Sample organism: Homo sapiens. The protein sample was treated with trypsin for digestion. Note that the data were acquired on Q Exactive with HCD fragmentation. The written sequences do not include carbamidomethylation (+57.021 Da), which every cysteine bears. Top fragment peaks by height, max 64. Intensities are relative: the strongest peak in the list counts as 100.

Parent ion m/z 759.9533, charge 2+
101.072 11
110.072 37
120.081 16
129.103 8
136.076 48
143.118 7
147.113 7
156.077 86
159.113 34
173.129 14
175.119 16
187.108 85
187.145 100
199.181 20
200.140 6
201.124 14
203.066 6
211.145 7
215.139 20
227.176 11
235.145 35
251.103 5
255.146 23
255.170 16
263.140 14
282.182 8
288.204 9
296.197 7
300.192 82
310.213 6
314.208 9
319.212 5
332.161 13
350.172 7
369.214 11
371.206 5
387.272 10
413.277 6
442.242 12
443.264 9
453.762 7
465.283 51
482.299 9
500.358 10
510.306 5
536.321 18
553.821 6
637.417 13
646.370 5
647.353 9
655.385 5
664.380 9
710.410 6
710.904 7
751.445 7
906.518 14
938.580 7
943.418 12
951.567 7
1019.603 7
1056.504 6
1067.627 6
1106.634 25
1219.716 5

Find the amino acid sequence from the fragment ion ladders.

The neutral mass of the precursor (m/z 759.9533, 2+) is 1517.892 Da.

Take water plus a proton (19.018) as the start and read the y series from the C-terminus:
y1 156.077: +137.059 = H
y2 255.146: +99.069 = V
y4 465.283: +210.137 = possibly L/I + P
y5 536.321: +71.038 = A
y6 664.380: +128.059 = Q
y(n) 906.518: +242.138 = possibly E + L/I, or K + N
y(n) 1019.603: +113.085 = L/I
y(n) 1106.634: +87.031 = S
y(n) 1219.716: +113.082 = L/I
Remainder from the last y ion to MH+: 299.18 = possibly L/I + W

b-ion series, N-terminus onward, starting at 1.007 (a proton):
b2 187.108: +186.101 = possibly S + V
b3 300.192: +113.084 = L/I
b4 413.277: +113.085 = L/I

Partial sequence: [gap 186.101]LLSL[gap 242.138]QA[gap 210.137]VH. I and L are not distinguished.

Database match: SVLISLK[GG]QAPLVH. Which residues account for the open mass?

The gap of 186.101 is SV, calculated 186.100.
The gap of 242.138 is K[GG], calculated 242.138.
The gap of 210.137 is PL, calculated 210.137.
Total: 1517.893 Da calculated, 1517.892 Da from the precursor.

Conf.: high, 99%
Matched peaks: y1 156.077, y2 255.146, y4 465.283, y5 536.321, y6 664.380, y7 906.518, y7++ 453.762, y8 1019.603, y8++ 510.306, y9 1106.634, y9++ 553.821, y10 1219.716, b2 187.108, b3 300.192, b4 413.277, y6-NH3 647.353, b3-H2O 282.182, b5-H2O 482.299, a2 159.113, precursor-NH3++ 751.445, IS-CO internal 173.129, LI-CO internal 199.181, IS internal 201.124, PL internal 211.145, LI internal 227.176, LIS-H2O internal 296.197, PLV internal 310.213, LIS internal 314.208, K[GG]Q internal 371.206, K[GG]QA internal 442.242, SLK[GG] internal 443.264, immonium Q 101.072, immonium H 110.072